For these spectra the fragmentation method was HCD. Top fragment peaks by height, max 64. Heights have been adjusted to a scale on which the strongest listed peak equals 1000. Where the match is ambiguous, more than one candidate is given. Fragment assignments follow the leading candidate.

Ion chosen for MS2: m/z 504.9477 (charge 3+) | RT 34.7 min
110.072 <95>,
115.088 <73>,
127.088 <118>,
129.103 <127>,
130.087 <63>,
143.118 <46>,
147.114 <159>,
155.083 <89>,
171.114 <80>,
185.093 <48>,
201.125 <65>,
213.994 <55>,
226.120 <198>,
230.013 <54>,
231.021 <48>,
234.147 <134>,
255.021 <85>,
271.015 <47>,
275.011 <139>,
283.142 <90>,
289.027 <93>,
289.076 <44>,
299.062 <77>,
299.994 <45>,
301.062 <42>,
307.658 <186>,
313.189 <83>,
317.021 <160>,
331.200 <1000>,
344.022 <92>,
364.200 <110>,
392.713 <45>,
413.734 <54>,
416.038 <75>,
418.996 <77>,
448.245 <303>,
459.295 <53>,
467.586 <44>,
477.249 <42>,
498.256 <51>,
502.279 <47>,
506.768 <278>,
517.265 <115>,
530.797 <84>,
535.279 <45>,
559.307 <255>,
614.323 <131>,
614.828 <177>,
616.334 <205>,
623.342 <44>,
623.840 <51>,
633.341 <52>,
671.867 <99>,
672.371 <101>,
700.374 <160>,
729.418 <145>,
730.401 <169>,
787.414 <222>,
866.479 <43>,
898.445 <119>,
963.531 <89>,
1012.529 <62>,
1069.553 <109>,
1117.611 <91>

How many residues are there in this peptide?
Length: 15 residues.

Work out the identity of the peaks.
147.114: y1 +K
234.147: y2 +S
331.200: y3 +P
517.265: y5 +AD
616.334: y6 +V
729.418: y7 +L
866.479: y8 +H
963.531: y9 +P
530.797: y10^2 +P
1117.611: y11 +G
559.307: y11^2
623.342: y12^2 +Q
671.867: y13^2 +P
448.245: y13^3
700.374: y14^2 +G
171.114: b2 +LG
392.713: b8^2
129.103: y1-18
130.087: y1-17
313.189: y3-18
614.828: y12-17^2
143.118: a2
127.088: internal GP-28
155.083: internal GP
185.093: internal PS
226.120: internal PQ
283.142: internal GPQ
477.249: internal PQGPP
633.341: internal PHLVAD
110.072: imm(H)
623.840: y12^2 isotope
672.371: y13^2 isotope

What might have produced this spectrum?
LGPQGPPHLVADPSK, probability 0.99